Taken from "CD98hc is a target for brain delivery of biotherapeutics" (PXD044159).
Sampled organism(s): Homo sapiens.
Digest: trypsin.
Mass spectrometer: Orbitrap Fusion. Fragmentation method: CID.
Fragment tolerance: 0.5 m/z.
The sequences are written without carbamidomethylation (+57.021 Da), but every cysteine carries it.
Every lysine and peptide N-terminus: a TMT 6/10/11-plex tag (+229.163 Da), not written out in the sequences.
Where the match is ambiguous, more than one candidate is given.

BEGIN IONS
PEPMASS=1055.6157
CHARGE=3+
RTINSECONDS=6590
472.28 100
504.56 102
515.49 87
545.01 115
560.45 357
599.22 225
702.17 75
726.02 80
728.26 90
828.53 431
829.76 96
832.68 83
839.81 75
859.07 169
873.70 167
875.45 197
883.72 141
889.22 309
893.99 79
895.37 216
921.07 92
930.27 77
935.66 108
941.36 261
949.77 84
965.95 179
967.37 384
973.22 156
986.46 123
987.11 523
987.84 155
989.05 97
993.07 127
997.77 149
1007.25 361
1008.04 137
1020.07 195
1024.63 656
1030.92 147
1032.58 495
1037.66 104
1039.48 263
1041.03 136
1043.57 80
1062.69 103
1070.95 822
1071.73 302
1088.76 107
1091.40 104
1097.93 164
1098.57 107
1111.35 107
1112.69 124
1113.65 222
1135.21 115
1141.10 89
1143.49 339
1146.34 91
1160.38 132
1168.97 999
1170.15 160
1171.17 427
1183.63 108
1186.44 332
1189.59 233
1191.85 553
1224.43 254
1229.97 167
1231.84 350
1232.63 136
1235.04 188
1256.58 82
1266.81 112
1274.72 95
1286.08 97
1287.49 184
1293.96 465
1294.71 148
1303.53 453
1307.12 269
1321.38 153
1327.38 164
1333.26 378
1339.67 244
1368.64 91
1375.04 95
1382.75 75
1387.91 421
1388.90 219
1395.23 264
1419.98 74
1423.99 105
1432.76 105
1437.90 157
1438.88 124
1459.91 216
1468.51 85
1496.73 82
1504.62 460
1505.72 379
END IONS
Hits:
* AQAVTQPVPLAN[Deamidated]KPVPAQSTFPSK [0.50]
* AQAVTQPVPLANKPVPAQ[Deamidated]STFPSK [0.15]
* AQAVTQPVPLANKPVPAQSTFPSK selected as M+1 [0.05]
* none of these [0.30]
Measured neutral mass: 3163.825 Da
Peak annotations for the first candidate:
560.45: y3
702.17: b12-H2O++
828.53: b6
987.84: b15++
1024.63: b8
1191.85: y9
1229.97: b20++
1303.53: b21++
1333.26: y21++
1387.91: y11
1388.90: y11 isotope